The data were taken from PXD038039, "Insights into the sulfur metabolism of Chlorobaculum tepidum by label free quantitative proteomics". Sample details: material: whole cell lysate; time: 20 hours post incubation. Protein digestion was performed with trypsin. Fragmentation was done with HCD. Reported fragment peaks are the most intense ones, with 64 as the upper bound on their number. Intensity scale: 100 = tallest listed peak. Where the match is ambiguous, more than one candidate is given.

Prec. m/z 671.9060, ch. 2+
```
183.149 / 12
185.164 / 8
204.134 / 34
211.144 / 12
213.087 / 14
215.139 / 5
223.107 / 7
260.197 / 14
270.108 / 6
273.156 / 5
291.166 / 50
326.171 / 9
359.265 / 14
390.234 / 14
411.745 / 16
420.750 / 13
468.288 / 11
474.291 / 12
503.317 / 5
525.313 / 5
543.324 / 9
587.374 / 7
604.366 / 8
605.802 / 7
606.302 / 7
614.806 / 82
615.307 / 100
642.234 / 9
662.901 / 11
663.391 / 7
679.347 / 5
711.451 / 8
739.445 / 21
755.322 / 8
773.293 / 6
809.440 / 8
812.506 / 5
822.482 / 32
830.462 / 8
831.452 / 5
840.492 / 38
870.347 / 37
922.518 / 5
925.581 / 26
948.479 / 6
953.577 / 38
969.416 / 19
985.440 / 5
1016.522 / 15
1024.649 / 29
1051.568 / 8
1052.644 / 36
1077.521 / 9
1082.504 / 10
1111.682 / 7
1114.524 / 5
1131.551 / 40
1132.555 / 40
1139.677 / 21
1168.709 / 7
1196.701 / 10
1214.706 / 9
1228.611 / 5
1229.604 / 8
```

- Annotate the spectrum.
  204.13 is y(2) +GK, 291.17 is y(3) +S, 390.23 is y(4) +V, 503.32 is y(5) +L, 604.37 is y(6) +T, 543.32 is b(5), 739.45 is b(7) +PV, 840.49 is b(8) +T, 420.75 is b(8)^2, 953.58 is b(9) +L, 1052.64 is b(10) +V, 1139.68 is b(11) +S, 1196.70 is b(12) +G, 273.16 is y(3)-18, 525.31 is b(5)-18, 822.48 is b(8)-18, 411.75 is b(8)-18^2, 468.29 is b(9)-18^2, 711.45 is a(7), 925.58 is a(9), 1024.65 is a(10), 1111.68 is a(11), 1168.71 is a(12), 662.90 is precursor-18^2, 663.39 is precursor-17^2

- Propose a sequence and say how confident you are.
  RLVSSPVTLVSGK (99%)